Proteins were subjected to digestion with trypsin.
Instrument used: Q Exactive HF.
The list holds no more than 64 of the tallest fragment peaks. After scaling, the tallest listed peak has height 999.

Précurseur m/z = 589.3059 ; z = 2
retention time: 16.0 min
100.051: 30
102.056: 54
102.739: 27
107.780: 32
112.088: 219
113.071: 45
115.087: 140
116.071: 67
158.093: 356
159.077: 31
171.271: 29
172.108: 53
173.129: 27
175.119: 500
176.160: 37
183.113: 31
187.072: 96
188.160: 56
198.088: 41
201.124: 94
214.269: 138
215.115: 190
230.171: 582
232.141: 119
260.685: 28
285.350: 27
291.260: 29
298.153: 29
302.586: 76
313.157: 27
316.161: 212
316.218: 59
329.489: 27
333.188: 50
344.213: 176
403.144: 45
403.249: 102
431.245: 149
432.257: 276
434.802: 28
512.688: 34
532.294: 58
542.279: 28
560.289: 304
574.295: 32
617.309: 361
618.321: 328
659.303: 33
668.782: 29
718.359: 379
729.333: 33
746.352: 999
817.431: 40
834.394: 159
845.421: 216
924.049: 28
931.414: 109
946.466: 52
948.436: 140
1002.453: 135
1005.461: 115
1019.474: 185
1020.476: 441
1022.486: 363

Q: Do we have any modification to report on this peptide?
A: Yes: a TMT 6/10/11-plex tag on the N-terminus.

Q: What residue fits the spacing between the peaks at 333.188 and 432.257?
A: Gap: 99.069 | Match: valine (V) | Residue mass: 99.068

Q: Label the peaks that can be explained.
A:
  175.119 y1
  232.141 y2
  333.188 y3
  432.257 y4
  618.321 y6
  834.394 y8
  344.213 b1
  431.245 b2
  560.289 b3
  617.309 b4
  746.352 b5
  845.421 b6
  946.466 b7
  158.093 y1-NH3
  215.115 y2-NH3
  316.161 y3-NH3
  542.279 b3-H2O
  729.333 b5-NH3
  316.218 a1
  403.249 a2
  532.294 a3
  718.359 a5
  817.431 a6
  159.077 internal-TG
  173.129 internal-VT-CO
  183.113 internal-VT-H2O
  187.072 internal-EG
  201.124 internal-VT
  403.144 internal-SEGE
  102.056 imm E
  112.088 imm R-NH3
  230.171 intact tag

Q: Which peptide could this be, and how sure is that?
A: [TMT6plex]-NSEGEVTGR
Assignment confidence: 99%

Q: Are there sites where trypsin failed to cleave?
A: Zero missed sites.

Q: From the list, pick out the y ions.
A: y1, y2, y3, y4, y6 and y8.

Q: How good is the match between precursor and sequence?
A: The mass error is +3.0 ppm, as the calculated m/z is 589.3042.

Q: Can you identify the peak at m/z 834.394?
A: That peak, m/z 834.394, is y8: the last 8 residues (SEGEVTGR), charge 1+.